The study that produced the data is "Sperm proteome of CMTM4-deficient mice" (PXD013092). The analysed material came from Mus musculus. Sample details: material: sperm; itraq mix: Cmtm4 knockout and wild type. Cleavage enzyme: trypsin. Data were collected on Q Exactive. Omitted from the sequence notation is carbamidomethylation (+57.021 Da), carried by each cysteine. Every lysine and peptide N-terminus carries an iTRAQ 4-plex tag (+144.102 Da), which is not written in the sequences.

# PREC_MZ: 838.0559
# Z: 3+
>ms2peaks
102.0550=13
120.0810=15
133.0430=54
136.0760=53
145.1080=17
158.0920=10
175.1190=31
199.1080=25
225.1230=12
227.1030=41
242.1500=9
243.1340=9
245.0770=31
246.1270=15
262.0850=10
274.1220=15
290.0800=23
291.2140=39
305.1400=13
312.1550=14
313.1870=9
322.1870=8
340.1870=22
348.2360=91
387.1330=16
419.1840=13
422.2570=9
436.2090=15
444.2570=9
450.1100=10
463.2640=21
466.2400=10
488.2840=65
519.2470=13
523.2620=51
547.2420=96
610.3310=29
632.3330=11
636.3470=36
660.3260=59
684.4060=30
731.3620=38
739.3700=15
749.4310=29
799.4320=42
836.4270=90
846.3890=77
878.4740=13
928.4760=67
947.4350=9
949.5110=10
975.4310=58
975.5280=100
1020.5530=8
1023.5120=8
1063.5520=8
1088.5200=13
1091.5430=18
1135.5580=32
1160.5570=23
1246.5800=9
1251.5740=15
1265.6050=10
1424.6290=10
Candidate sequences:
#1 CNQIADELCECPELLGSGFR, good
PTMs: only the fixed ones
Share of listed intensity explained: 61%
Cleavages seen: 17 of 19
Precursor neutral mass: 2511.146 Da
Order taken from the database: C9-E10, S17-G18
Fragment ions: 175.12: y1+, 322.19: y2+, 466.24: y4+, 523.26: y5+, 636.35: y6+, 749.43: y7+, 878.47: y8+, 975.53: y9+, 1135.56: y10+, 1424.63: y12+, 305.14: b1+, 419.18: b2+, 547.24: b3+, 660.33: b4+, 731.36: b5+, 846.39: b6+, 975.43: b7+, 1088.52: b8+, 158.09: y1-NH3+, 1246.58: y11-H2O+, 519.25: a3+, 632.33: a4+, 947.44: a7+, 199.11: int(PE-CO), 225.12: int(EL-H2O), 227.10: int(PE), 242.15: int(QI), 243.13: int(EL), 245.08: int(DE), 246.13: int(LC-CO), 262.09: int(CE-CO), 274.12: int(LC), 290.08: int(CE), 313.19: int(QIA), 340.19: int(PEL), 387.13: int(ECP), 450.11: int(CEC), 102.06: E immonium, 120.08: F immonium, 133.04: C(cam) immonium, 145.11: cleaved tag